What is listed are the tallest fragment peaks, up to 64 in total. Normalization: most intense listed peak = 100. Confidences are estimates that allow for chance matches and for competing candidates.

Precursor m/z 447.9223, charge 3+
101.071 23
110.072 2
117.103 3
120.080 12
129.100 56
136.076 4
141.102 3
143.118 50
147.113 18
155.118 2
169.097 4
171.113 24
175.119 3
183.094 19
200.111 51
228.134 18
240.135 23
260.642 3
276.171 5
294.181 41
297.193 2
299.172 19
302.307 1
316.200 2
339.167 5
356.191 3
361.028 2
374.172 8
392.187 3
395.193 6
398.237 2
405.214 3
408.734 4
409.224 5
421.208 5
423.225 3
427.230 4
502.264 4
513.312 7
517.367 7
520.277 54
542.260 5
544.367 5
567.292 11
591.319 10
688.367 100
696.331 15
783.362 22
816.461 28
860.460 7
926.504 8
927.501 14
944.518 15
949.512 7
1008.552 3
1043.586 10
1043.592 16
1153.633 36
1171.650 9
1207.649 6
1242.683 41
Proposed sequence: VAQVQKPAPEFK
Estimated probability: 0.99
Theoretical neutral mass: 1340.7452 Da; Stretches of unproven order: none
Labelled peaks:
- y1, 147.113
- y2, 294.181
- y3, 423.225
- y4, 520.277
- y4++, 260.642
- y5, 591.319
- y6, 688.367
- y7, 816.461
- y7++, 408.734
- y8, 944.518
- y9, 1043.586
- y10, 1171.650
- y11, 1242.683
- b2, 171.113
- b3, 299.172
- b4, 398.237
- y2-H2O, 276.171
- y3-H2O, 405.214
- y4-H2O, 502.264
- y8-H2O, 926.504
- y8-NH3, 927.501
- y10-H2O, 1153.633
- a2, 143.118
- int PA-CO, 141.102
- int PA, 169.097
- int QV, 228.134
- int KPA, 297.193
- int QVQ, 356.191
- int PEF, 374.172
- int PAPE, 395.193
- int AQVQ, 427.230
- int PAPEF, 542.260
- immonium Q, 101.071
- immonium F, 120.080

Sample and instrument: Proteolysis: trypsin.